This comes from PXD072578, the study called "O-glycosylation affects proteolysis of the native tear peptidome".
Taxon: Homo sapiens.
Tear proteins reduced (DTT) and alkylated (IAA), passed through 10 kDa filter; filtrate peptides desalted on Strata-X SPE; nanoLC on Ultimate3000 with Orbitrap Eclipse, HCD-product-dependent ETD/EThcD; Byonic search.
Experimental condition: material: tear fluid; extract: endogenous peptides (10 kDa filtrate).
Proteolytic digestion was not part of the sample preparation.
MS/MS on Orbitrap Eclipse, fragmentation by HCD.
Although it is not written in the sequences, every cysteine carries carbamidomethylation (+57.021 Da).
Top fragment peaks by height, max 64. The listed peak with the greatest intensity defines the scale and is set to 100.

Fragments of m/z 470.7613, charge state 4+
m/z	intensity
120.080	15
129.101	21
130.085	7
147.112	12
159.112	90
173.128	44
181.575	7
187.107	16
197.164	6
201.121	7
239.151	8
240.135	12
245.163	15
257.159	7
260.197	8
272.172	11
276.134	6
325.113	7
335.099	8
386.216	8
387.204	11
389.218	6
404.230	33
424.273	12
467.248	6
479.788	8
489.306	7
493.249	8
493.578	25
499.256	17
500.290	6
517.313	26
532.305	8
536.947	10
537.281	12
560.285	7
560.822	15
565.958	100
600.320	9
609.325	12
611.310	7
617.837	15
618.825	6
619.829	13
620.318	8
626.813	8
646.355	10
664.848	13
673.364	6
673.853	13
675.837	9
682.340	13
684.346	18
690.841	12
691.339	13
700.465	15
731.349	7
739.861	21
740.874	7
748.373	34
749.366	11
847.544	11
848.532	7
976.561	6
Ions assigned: y1 +K 147.112, y2 +L 260.197, y6 700.465, y7 +F 847.544, y7^2+ 424.273, y9^2+ +SE 532.305, y10^2+ +G 560.822, y11^2+ +N 617.837, b2 +KQ 257.159, b3 +F 404.230, b4 +I 517.313, b5 +E 646.355, y1-H2O 129.101, y1-NH3 130.085, y8-H2O^2+ 479.788, y11-NH3^2+ 609.325, y12-H2O^2+ 673.364, y12-NH3^2+ 673.853, b2-H2O 239.151, b2-NH3 240.135, b2-H2O^2+ 120.080, b3-H2O 386.216, b3-NH3 387.204, b4-NH3 500.290, internal-QFI 389.218
Peptide candidates:
  KQFIENGSEFAQKLLK - 99%
Modified residues: none
Share of listed intensity explained: 32%
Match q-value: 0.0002
Source protein: Extracellular glycoprotein lacritin (LACRT, Q9GZZ8)
Residues: 114-129
Measured neutral mass: 1879.016 Da
Residues the ladder does not order: K1-Q2, S8-E9, A11-L14